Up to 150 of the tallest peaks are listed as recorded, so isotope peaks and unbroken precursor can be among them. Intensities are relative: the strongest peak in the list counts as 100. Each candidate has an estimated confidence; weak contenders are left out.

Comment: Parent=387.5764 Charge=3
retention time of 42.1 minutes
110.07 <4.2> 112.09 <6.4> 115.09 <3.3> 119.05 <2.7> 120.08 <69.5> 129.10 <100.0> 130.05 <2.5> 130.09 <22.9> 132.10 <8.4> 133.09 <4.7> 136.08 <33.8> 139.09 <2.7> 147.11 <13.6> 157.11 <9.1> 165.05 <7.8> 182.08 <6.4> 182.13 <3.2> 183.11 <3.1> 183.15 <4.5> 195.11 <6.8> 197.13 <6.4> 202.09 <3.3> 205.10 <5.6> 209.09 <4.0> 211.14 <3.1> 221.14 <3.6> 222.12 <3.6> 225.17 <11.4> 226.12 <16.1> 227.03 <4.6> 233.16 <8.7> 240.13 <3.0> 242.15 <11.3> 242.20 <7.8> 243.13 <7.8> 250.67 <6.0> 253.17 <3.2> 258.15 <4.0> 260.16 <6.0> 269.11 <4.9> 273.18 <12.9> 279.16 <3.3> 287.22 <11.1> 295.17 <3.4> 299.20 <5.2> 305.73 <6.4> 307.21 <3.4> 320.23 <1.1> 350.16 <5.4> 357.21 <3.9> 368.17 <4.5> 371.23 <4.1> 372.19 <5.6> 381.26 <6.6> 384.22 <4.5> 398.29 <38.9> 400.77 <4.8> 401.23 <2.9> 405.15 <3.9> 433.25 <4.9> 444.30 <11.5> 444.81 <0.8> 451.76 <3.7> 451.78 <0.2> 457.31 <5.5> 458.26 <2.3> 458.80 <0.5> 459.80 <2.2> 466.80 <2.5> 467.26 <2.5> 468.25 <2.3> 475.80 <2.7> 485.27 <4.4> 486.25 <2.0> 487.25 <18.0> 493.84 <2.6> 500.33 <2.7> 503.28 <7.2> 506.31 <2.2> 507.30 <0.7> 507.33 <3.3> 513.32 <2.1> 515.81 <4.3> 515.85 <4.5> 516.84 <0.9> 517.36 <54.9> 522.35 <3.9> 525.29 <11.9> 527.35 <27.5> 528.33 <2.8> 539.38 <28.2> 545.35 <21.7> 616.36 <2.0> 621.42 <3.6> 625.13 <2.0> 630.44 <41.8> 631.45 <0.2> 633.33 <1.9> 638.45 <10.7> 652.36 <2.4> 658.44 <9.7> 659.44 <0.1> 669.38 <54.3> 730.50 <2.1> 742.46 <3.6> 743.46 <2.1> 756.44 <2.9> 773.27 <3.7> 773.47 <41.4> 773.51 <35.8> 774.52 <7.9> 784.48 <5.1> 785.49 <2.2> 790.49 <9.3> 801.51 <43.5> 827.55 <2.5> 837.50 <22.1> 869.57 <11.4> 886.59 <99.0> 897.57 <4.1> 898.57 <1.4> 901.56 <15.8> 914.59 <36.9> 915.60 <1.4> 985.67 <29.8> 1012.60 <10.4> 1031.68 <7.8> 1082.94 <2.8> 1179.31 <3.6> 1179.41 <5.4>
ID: RLKFIDKQL [confident]
Modified residues: none; Calculated mass: 1159.7077 Da; Backbone bonds with an ion: 6 of 8; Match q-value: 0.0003; Observed mass: 1159.707 Da
Marked peaks:
m/z 120.08: Imm-F
m/z 517.36: a4
m/z 630.44: a5
m/z 773.47: b6
m/z 398.29: b3
m/z 527.35: b4-H2O
m/z 545.35: b4
m/z 901.56: b7
m/z 273.18: b4^2
m/z 242.15: y2-H2O
m/z 1012.60: b8-NH3
m/z 658.44: b5
m/z 132.10: y1
m/z 242.20: a2
m/z 243.13: y2-NH3
m/z 503.28: y4
m/z 381.26: b3-NH3
m/z 112.09: Imm-R-NH3
m/z 260.16: y2
m/z 372.19: int. DKQ
m/z 485.27: y4-H2O
m/z 371.23: y3-NH3
m/z 357.21: int. IDK
m/z 253.17: b2-NH3
m/z 756.44: b6-NH3
m/z 528.33: b4-NH3
m/z 506.31: b8-H2O^2
m/z 616.36: y5
m/z 486.25: y4-NH3
m/z 631.45: a5 13C
m/z 659.44: b5 13C

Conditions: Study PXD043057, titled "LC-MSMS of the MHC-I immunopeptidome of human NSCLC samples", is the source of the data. Sample species: Homo sapiens. The sample: material: lung tumor tissue; clinical group: non-small cell lung carcinoma; extract: MHC class I immunoprecipitation (W6/32), eluted peptides. These peptides were analyzed without prior protease digestion. The spectra were recorded on orbitrap.